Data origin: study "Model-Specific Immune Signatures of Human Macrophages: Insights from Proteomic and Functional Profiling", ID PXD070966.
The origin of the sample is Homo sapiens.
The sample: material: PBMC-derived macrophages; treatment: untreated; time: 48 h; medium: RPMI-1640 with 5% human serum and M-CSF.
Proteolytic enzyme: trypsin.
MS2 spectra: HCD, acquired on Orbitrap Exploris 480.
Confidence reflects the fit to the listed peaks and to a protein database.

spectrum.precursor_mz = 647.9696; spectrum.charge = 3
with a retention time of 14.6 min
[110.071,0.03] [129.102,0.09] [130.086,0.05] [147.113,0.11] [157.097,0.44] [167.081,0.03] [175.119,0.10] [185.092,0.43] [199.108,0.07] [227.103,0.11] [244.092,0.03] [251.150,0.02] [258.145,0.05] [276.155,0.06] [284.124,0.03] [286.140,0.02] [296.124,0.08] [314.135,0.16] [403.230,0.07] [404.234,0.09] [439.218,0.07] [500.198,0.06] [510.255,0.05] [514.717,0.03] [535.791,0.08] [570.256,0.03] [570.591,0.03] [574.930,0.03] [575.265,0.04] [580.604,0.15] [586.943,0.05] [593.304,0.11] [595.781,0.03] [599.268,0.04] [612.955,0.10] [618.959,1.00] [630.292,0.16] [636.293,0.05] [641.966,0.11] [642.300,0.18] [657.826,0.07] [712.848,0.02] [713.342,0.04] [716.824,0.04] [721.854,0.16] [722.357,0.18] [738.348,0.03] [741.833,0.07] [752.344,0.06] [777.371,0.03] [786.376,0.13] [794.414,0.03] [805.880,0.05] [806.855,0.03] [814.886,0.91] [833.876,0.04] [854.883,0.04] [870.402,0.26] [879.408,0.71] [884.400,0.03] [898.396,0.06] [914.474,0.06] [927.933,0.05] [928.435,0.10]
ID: SPEGEQEDRPGLHAYEK
Posterior probability: 99%
Other candidates: none found
Modified residues: none
Formula: C82H124N24O31
Precursor error: +0.3 ppm
Explained intensity: 86%
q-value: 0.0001
Organism: Homo sapiens
Order not fixed by the main ion series: P10-H13
Peak identities: 147.113 = y1 +K, 276.155 = y2 +E, 439.218 = y3 +Y, 510.255 = y4 +A, 914.474 = y8, 535.791 = y9++ +R, 593.304 = y10++ +D, 657.826 = y11++ +E, 721.854 = y12++ +Q, 786.376 = y13++ +E, 814.886 = y14++ +G, 879.408 = y15++ +E, 927.933 = y16++ +P, 618.959 = y16+++, 185.092 = b2 +SP, 314.135 = b3 +E, 500.198 = b5 +GE, 514.717 = b9++, 716.824 = b13++, 752.344 = b14++ +A, 833.876 = b15++ +Y, 898.396 = b16++ +E, 129.102 = y1-H2O, 130.086 = y1-NH3, 258.145 = y2-H2O, 630.292 = y5-NH3, 712.848 = y12-H2O++, 713.342 = y12-NH3++, 777.371 = y13-H2O++, 805.880 = y14-H2O++, 870.402 = y15-H2O++, 167.081 = b2-H2O, 296.124 = b3-H2O, 157.097 = a2, 286.140 = a3, 641.966 = p-H2O+++, 642.300 = p-NH3+++, 199.108 = internal-PE-CO, 227.103 = internal-PE, 251.150 = internal-LH, 284.124 = internal-PEG, 110.071 = imm H, 722.357 = y12++ isotope, 928.435 = y16++ isotope